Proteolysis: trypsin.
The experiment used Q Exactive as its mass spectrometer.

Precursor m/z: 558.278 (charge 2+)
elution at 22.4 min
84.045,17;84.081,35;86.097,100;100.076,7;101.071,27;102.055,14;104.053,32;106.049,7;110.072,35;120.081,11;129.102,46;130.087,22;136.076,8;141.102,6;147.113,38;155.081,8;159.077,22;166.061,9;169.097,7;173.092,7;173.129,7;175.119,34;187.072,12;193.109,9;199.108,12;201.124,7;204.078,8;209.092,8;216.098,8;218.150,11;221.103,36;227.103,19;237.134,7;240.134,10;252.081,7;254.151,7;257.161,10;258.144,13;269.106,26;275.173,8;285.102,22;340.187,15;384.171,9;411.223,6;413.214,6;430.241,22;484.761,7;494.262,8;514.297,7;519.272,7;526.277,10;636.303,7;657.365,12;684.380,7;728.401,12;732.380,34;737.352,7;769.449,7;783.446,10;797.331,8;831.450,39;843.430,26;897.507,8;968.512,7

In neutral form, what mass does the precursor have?
(m/z − 1.00728) × 2 = 1114.541 Da.

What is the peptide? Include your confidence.
1. M[Oxidation]HVNVNMVR (98%)

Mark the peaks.
831.450: y7 | 221.103: b2-64 | 110.072: immonium H | 732.380: y6 | 175.119: y1 | 104.053: immonium M | 285.102: b2 | 257.161: y2-17 | 526.277: parent-64^2+ | 384.171: b3 | 519.272: y4 | 484.761: y8^2+ | 968.512: y8
Likely also present: ASIDAVQPGTR/2 at m/z 557.80, with 159.077: b2 | 430.241: y4 | 657.365: y6 | 728.401: y7 | 843.430: y8